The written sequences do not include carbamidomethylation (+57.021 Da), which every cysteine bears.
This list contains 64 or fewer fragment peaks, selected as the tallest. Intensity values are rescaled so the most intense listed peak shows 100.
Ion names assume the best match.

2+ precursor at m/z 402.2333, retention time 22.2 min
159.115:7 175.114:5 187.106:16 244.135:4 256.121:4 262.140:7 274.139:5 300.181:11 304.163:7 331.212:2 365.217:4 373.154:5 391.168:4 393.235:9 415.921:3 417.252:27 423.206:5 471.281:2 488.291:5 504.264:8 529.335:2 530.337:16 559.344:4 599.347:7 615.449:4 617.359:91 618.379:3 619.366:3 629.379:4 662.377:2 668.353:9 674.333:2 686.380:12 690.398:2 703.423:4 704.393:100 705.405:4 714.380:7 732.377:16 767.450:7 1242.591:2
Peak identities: a2 at 159.115; b2 at 187.106; b3 at 274.139; y5-H2O(2+) at 300.181; y2 at 304.163; prec-H2O(2+) at 393.235; y3 at 417.252; y4 at 530.337; y5-H2O at 599.347; y5 at 617.359; y6-H2O at 686.380; y6 at 704.393
ID: VSSLIER [99%]
Chemical formula: C34H62N10O12
Calculated mass: 802.4549 Da
Error: -3.5 ppm
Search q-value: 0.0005
Protein: Protein disulfide-isomerase A5 (Pdia5, Q921X9)
Residues whose order the peaks leave open: E6-R7

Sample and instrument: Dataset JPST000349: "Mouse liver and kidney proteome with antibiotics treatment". Organism of origin: Mus musculus. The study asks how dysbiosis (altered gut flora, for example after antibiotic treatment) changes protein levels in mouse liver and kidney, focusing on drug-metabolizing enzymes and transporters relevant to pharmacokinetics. Protease for the digest: trypsin. Analysis was carried out on TripleTOF 5600.